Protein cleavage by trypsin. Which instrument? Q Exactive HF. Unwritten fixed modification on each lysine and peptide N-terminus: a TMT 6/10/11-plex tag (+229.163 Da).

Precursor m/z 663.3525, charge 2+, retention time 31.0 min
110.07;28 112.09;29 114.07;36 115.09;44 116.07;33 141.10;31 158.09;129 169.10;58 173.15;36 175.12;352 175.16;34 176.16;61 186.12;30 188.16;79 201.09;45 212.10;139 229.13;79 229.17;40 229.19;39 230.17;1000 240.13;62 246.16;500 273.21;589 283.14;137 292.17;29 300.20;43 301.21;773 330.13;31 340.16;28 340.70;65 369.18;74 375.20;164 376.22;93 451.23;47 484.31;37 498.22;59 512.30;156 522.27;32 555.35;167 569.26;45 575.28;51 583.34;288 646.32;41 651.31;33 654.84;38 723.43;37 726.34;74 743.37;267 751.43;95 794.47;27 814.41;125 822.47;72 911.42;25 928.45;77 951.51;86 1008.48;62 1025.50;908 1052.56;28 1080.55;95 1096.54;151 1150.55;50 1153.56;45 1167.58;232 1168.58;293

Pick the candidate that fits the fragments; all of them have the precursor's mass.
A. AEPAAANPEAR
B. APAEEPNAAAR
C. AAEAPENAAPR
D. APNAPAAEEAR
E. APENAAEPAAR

(D)

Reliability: very high, 99%
Marked peaks: 175.12 is y(1) | 246.16 is y(2) | 375.20 is y(3) | 575.28 is y(5) | 646.32 is y(6) | 743.37 is y(7) | 814.41 is y(8) | 928.45 is y(9) | 1025.50 is y(10) | 301.21 is b(1) | 512.30 is b(3) | 583.34 is b(4) | 751.43 is b(6) | 822.47 is b(7) | 951.51 is b(8) | 1080.55 is b(9) | 158.09 is y(1)-NH3 | 229.13 is y(2)-NH3 | 726.34 is y(7)-NH3 | 911.42 is y(9)-NH3 | 1008.48 is y(10)-NH3 | 273.21 is a(1) | 484.31 is a(3) | 555.35 is a(4) | 723.43 is a(6) | 794.47 is a(7) | 1052.56 is a(9) | 654.84 is parent-NH3²⁺ | 141.10 is int. AP-CO | 169.10 is int. AP | 201.09 is int. AE | 212.10 is int. PN | 240.13 is int. APA | 283.14 is int. PNA | 330.13 is int. AEE | 369.18 is int. PAAE | 451.23 is int. PNAPA | 498.22 is int. PAAEE | 522.27 is int. PNAPAA | 569.26 is int. PAAEEA | 112.09 is imm. R-NH3 | 230.17 is cleaved tag